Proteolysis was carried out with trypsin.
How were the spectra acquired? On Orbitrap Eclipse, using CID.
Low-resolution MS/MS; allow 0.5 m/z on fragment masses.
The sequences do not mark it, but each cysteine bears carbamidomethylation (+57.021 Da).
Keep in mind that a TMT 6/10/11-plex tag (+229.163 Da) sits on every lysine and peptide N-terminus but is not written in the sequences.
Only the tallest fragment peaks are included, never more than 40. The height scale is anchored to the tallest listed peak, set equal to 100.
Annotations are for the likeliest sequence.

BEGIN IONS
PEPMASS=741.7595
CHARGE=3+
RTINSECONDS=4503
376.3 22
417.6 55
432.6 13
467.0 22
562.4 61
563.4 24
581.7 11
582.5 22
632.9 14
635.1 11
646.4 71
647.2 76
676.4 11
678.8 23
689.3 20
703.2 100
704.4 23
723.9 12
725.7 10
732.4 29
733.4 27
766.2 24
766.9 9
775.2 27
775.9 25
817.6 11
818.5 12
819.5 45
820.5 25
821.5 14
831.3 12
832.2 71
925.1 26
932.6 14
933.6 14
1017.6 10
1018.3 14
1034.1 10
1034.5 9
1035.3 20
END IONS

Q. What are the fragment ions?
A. 376.3 = y1; 417.6 = b3^2; 467.0 = y6^2 or b4^2; 562.4 = y2; 563.4 = y2 13C; 581.7 = b6^2; 646.4 = y9^2 or b7^2; 703.2 = b8^2; 732.4 = y4; 775.2 = b10^2; 819.5 = y5; 820.5 = y5 13C; 831.3 = b11^2; 932.6 = y6 or b4

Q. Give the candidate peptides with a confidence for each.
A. KMDVTEEISGLWK [very high]

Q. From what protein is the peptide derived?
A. Proliferation marker protein Ki-67 (Mki67, E9PVX6), residues 1609 to 1621.